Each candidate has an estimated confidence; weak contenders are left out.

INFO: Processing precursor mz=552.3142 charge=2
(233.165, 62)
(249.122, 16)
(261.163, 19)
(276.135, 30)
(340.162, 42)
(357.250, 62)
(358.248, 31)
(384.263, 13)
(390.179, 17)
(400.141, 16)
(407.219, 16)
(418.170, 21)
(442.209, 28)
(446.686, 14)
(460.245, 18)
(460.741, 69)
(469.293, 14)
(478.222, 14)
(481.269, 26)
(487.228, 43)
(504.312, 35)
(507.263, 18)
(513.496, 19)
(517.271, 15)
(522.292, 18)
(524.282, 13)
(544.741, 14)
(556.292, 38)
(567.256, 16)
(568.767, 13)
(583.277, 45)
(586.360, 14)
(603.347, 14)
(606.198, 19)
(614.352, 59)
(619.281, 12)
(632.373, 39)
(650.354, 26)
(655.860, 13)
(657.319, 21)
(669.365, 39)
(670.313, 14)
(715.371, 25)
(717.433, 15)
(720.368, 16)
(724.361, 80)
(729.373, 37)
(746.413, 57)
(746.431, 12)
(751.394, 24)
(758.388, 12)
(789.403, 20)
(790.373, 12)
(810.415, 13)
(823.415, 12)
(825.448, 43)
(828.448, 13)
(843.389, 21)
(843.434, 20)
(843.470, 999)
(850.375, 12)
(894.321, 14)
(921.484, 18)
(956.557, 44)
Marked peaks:
233.165,a2
261.163,b2
276.135,internal QF
340.162,internal PNQ
357.250,y3
390.179,internal NQF
487.228,internal PNQF
504.312,y4
583.277,b5-NH3
632.373,y5
729.373,b6-H2O
746.413,y6
843.470,y7
956.557,y8
Possible identities:
1) FLPNQFPLK (confident)
Formula: C55H82N12O12; Calculated mass: 1102.6175 Da; Bonds covered: 6 of 8; Order not fixed by the main ion series: P7-K9

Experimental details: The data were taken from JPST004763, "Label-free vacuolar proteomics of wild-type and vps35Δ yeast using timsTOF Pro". The sample analysed here came from Saccharomyces cerevisiae. The sample: strain: BY4741; material: isolated vacuoles; genotype: vps35 deletion; time: stationary phase. The sample was digested using trypsin. What were the spectra measured on? timsTOF Pro.